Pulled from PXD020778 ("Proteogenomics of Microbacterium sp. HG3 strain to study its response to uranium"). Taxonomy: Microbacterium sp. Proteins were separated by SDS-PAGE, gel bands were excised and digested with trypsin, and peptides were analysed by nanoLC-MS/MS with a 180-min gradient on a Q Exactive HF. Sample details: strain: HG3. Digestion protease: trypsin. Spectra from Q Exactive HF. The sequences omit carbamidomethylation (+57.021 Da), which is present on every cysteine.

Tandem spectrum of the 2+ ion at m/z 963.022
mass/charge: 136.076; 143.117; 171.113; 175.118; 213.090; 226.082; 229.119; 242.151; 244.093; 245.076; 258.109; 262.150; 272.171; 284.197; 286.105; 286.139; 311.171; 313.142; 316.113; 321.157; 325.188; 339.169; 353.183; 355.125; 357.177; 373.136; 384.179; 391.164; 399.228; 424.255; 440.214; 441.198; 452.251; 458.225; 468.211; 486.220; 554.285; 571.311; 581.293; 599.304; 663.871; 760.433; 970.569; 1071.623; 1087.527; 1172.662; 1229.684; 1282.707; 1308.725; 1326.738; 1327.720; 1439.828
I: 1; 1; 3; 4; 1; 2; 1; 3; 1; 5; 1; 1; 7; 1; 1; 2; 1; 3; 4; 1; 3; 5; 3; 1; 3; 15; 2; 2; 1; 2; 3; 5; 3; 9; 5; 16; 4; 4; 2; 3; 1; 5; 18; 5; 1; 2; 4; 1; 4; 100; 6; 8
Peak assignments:
143.117: GL-CO internal
171.113: GL internal
175.118: y1
242.151: AGL internal
245.076: b2
258.109: EAG internal
262.150: y2
284.197: GLL internal
316.113: b3
325.188: PIGG internal
355.125: b4-H2O
357.177: PGTT internal
373.136: b4
458.225: a5
468.211: b5-H2O
486.220: b5
571.311: a6
581.293: b6-H2O
599.304: b6
663.871: y14^2+
760.433: y8
970.569: y10
1071.623: y11
1172.662: y12
1229.684: y13
1308.725: y14-H2O
1326.738: y14
1439.828: y15
Peptide candidates:
1. DEAGLLPGTTPIGGGTILSR (confidence 0.99)
Elemental formula: C83H141N23O29 | Theoretical neutral mass: 1924.0266 Da | Share of listed intensity explained: 79% | Bonds covered: 12 of 19 | Stretches of unproven order: D1-E2, P11-I12, G13-L18